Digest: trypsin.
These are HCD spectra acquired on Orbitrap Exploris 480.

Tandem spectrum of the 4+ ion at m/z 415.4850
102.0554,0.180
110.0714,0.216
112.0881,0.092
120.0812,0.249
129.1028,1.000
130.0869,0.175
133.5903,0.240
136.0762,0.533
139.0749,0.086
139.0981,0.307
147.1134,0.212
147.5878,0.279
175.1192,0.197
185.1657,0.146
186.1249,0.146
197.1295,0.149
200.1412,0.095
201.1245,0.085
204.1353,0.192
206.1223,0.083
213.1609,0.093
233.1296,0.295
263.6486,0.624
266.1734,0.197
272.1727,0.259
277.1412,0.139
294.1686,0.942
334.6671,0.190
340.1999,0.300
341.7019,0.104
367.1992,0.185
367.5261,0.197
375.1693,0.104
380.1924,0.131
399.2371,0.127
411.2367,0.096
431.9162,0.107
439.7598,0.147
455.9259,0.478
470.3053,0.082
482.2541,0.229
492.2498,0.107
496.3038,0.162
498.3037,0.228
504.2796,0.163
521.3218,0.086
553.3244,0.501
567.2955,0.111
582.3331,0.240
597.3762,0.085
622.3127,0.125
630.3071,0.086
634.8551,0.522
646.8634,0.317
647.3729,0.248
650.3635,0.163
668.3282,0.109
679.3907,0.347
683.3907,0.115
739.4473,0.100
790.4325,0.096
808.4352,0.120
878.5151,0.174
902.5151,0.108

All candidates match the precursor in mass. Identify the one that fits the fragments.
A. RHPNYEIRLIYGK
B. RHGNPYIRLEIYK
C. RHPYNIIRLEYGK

C
Matched b and y ions stand at 12 for A, 5 for B and 14 for C.

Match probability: 99%
Labelled peaks: 102.06 = imm(E); 110.07 = imm(H); 112.09 = imm(R-NH3); 129.10 = y1-H2O; 130.09 = y1-NH3; 136.08 = imm(Y); 139.07 = b2-NH3(2+); 147.11 = y1; 147.59 = b2(2+); 186.12 = y2-H2O; 204.14 = y2; 266.17 = a2; 277.14 = b2-NH3; 294.17 = b2; 334.67 = b5(2+); 367.20 = y3; 375.17 = int(PYN); 439.76 = y7(2+); 455.93 = y11(3+); 496.30 = y8(2+); 553.32 = y9(2+); 634.86 = y10(2+); 646.86 = b10(2+); 668.33 = b5; 878.52 = y7
Likely also present: RLEVVEAFRK, charge 3, m/z 416.25; its peaks: 399.24 = b3; 498.30 = b4; 521.32 = y4; 597.38 = b5; 650.36 = y5